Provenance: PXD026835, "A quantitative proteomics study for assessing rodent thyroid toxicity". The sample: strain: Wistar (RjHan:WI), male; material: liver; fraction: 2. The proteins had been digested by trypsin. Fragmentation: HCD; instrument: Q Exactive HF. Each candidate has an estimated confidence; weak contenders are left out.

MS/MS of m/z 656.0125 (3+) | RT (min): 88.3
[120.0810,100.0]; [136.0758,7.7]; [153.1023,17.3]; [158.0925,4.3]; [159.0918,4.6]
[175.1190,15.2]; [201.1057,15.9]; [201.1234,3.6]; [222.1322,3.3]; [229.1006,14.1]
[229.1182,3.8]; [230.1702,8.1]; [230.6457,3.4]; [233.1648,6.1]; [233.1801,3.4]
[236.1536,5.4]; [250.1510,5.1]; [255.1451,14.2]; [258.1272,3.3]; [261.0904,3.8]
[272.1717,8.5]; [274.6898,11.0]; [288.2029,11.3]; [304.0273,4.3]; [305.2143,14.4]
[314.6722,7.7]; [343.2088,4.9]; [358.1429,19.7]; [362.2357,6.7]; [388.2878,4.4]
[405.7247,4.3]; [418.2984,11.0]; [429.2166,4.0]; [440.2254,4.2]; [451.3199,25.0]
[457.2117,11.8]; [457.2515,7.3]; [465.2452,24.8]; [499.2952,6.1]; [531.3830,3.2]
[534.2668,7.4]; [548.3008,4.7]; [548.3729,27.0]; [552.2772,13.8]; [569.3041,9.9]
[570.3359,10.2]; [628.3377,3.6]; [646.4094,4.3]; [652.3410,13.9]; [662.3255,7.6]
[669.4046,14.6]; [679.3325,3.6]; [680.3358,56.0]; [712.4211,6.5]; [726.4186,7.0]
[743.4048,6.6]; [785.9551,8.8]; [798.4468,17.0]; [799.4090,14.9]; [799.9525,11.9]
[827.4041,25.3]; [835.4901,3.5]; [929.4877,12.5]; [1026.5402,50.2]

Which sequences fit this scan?
(+304.21)-C(+57.02)SQFIPMEVINAPR 99%

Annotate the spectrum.
immonium F (120.0810); y1-NH3 (158.0925); y1 (175.1190); internal PM-CO (201.1057); internal EV-CO (201.1234); internal PM (229.1006); internal EV (229.1182); y2-NH3 (255.1451); internal ME (261.0904); y2 (272.1717); intact tag (305.2143); y3 (343.2088); internal PME (358.1429); y4-NH3 (440.2254); internal PMEV (457.2117); y4 (457.2515); b1 (465.2452); b2-H2O (534.2668); b2 (552.2772); y5 (570.3359); a3 (652.3410); b3-H2O (662.3255); y6 (669.4046); b3 (680.3358); y7 (798.4468); a4 (799.4090); b4 (827.4041); y8 (929.4877); y9 (1026.5402)

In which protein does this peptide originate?
Cytosolic 10-formyltetrahydrofolate dehydrogenase (Aldh1l1, P28037), residues 86 to 99 (not unique: other genes encoding it, 1).

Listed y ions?
y1, y2, y3, y4, y5, y6, y7, y8 and y9.

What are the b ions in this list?
b1, b2, b3 and b4.